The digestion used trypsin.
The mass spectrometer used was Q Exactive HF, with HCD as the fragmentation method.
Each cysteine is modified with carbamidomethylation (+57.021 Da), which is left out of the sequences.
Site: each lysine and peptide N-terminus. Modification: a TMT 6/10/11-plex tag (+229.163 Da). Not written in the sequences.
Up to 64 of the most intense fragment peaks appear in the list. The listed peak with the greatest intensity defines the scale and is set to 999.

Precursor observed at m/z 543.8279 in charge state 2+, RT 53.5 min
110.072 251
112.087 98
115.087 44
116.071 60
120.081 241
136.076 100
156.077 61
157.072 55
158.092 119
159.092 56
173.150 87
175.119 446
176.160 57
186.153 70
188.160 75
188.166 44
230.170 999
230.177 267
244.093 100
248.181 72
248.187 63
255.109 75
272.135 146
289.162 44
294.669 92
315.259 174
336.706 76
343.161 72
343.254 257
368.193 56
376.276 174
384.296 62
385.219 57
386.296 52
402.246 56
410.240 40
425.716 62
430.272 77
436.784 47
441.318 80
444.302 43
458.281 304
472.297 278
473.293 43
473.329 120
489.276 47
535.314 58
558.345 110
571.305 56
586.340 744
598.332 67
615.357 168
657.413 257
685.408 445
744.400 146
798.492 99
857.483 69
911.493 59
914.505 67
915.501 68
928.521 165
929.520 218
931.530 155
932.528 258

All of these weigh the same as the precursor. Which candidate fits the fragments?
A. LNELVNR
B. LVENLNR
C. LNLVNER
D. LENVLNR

The answer is D.

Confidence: 99%
Labelled peaks:
ion	m/z
y1	175.12
y2	289.16
y3	402.25
y5	615.36
y6	744.40
b1	343.25
b2	472.30
b3	586.34
b4	685.41
b5	798.49
y1-NH3	158.09
y2-NH3	272.14
y3-NH3	385.22
y5-NH3	598.33
a1	315.26
a2	444.30
a3	558.35
a4	657.41
p-NH3 2+	535.31
int. ENV	343.16
imm R-NH3	112.09
whole tag	230.17